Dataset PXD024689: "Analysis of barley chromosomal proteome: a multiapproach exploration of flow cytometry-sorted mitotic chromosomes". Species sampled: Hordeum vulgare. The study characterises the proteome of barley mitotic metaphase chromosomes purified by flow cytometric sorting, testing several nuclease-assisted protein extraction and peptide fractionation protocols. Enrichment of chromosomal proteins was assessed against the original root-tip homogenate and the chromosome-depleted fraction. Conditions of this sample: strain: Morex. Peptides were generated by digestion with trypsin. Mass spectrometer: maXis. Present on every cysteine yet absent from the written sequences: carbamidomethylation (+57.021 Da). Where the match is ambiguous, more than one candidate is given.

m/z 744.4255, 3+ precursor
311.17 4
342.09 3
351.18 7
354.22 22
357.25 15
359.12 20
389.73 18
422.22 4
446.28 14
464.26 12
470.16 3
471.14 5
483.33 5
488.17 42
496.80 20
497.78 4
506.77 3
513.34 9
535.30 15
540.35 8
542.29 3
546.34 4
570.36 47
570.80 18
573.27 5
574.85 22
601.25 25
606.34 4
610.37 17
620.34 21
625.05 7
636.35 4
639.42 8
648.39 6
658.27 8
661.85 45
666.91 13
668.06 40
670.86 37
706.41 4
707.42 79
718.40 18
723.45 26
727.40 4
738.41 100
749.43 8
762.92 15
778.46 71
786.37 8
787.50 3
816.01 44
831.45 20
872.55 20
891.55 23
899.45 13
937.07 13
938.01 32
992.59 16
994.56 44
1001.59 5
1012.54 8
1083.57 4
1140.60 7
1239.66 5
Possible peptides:
  NDEELGKLLAGVTIAHGGVIPK (prob. 99%)
Modifications: none
Theoretical neutral mass: 2230.2321 Da
Precursor error: +10.1 ppm
Intensity explained: 93%
Bond coverage: 19 of 21
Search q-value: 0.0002
Measured neutral mass: 2230.255 Da
Order not shown by the fragments: G18-V19, P21-K22
What each peak is:
311.17 4 n/a
342.09 3 b(3)-NH3
351.18 7 int HGGV
354.22 22 y(7)(2+)
357.25 15 y(3)
359.12 20 b(3)
389.73 18 y(8)(2+)
422.22 4 n/a
446.28 14 y(9)(2+)
464.26 12 n/a
470.16 3 b(4)-H2O
471.14 5 b(4)-NH3
483.33 5 n/a
488.17 42 b(4)
496.80 20 y(10)(2+)
497.78 4 n/a
506.77 3 b(9)(2+)
513.34 9 y(5)
535.30 15 n/a
540.35 8 n/a
542.29 3 b(10)(2+)
546.34 4 y(11)(2+)
570.36 47 y(6)
570.80 18 b(11)(2+)
573.27 5 n/a
574.85 22 y(12)(2+)
601.25 25 b(5)
606.34 4 n/a
610.37 17 y(13)(2+)
620.34 21 b(12)(2+)
625.05 7 y(19)(3+)
636.35 4 n/a
639.42 8 n/a
648.39 6 n/a
658.27 8 b(6)
661.85 45 b(13)-H2O(2+)
666.91 13 y(14)(2+)
668.06 40 y(20)(3+)
670.86 37 b(13)(2+)
706.41 4 y(21)(3+)
707.42 79 y(7)
718.40 18 b(14)-H2O(2+)
723.45 26 y(15)(2+)
727.40 4 b(14)(2+)
738.41 100 precursor-H2O(3+)
749.43 8 n/a
762.92 15 b(15)(2+)
778.46 71 y(8)
786.37 8 b(7)
787.50 3 y(16)(2+)
816.01 44 y(17)(2+)
831.45 20 b(16)(2+)
872.55 20 y(18)(2+)
891.55 23 y(9)
899.45 13 b(8)
937.07 13 y(19)(2+)
938.01 32 b(19)(2+)
992.59 16 y(10)
994.56 44 b(20)(2+)
1001.59 5 y(20)(2+)
1012.54 8 b(9)
1083.57 4 b(10)
1140.60 7 b(11)
1239.66 5 b(12)